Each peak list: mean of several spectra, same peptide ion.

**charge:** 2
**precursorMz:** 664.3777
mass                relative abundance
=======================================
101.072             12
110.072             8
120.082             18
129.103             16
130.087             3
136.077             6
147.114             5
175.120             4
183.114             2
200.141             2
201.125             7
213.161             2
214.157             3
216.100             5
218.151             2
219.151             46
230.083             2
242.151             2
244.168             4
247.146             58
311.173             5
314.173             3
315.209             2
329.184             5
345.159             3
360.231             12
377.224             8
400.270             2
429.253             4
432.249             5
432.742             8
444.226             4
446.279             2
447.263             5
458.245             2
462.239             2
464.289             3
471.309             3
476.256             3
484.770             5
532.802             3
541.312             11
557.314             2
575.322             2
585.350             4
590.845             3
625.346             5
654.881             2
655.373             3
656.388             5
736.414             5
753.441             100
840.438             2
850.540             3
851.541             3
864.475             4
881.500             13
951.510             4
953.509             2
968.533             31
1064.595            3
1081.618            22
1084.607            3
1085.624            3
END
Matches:
* FVLSQPANARPK (99%)
Mods: none; Calculated mass: 1326.7408 Da; Intensity explained: 87%; Bonds covered: 11 of 11; Order not fixed by the main ion series: none
What each peak is:
* 753.441 = y7
* 247.146 = b2
* 219.151 = a2
* 968.533 = y9
* 1081.618 = y10
* 120.082 = immonium F
* 129.103 = y1-18
* 881.500 = y8
* 360.231 = b3
* 101.072 = immonium Q
* 541.312 = y10(2+)
* 432.742 = y8-17(2+)
* 377.224 = y7(2+)
* 201.125 = LS internal
* 311.173 = LSQ-18 internal
* 216.100 = SQ internal
* 147.114 = y1
* 329.184 = LSQ internal
* 447.263 = b4
* 736.414 = y7-17
* 656.388 = y6
* 484.770 = y9(2+)
* 429.253 = b4-18
* 244.168 = y2
* 864.475 = y8-17
* 951.510 = y9-17
* 585.350 = y5
* 655.373 = precursor-18(2+)
* 130.087 = y1-17
* 476.256 = y9-17(2+)
* 471.309 = y4
* 1084.607 = b10
* 1064.595 = y10-17
* 532.802 = y10-17(2+)
* 1085.624 = b10 13C
* 590.845 = y11(2+)
* 557.314 = b5-18
* 575.322 = b5
* 400.270 = y3
* 183.114 = LS-18 internal
* 213.161 = VL internal
* 840.438 = b8-17

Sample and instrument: The origin of the sample is Escherichia coli. The method of fragmentation was HCD.